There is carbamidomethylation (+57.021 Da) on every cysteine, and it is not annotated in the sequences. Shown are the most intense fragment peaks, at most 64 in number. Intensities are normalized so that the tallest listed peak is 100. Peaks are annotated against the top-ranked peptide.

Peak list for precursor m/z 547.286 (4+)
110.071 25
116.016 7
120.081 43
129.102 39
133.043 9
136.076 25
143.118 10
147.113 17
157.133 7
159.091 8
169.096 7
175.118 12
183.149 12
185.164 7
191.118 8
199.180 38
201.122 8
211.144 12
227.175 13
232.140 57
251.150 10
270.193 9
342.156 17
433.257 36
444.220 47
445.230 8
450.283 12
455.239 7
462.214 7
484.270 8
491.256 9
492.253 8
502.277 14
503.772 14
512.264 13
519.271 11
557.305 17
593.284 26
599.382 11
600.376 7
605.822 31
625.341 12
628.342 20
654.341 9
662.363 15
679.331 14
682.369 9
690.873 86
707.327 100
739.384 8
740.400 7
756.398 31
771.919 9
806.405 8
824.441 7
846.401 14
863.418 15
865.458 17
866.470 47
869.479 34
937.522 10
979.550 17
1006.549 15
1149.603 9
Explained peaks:
| m/z | ion |
|---|---|
| 175.118 | y1 |
| 232.140 | y2 |
| 444.220 | y4 |
| 557.305 | y5 |
| 628.342 | y6 |
| 756.398 | y7 |
| 869.479 | y8 |
| 1006.549 | y9 |
| 503.772 | y9++ |
| 605.822 | y11++ |
| 662.363 | y12++ |
| 690.873 | y13++ |
| 740.400 | y14++ |
| 270.193 | b2 |
| 433.257 | b3 |
| 593.284 | b4 |
| 707.327 | b5 |
| 806.405 | b6 |
| 863.418 | b7 |
| 739.384 | y7-NH3 |
| 682.369 | y13-NH3++ |
| 846.401 | b7-NH3 |
| 679.331 | a5 |
| 183.149 | internal-LP-CO |
| 211.144 | internal-LP |
| 251.150 | internal-HL |
| 342.156 | internal-GFH |
| 455.239 | internal-IGFH |
| 110.071 | immonium H |
| 120.081 | immonium F |
| 133.043 | immonium C(cam) |
| 136.076 | immonium Y |
Leading candidate: RLYCNVGIGFHLQALPDGR
Estimated probability: 99%
Next best: none found
Mods: only the fixed ones
Monoisotopic mass: 2185.1215 Da
Share of listed intensity explained: 66%
Observed mass: 2185.115 Da
Stretches of unproven order: R1-L2, G9-F10, P16-D17

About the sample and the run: Sample conditions: run type: standard. Fragmentation technique: HCD. Source: synthetic peptides.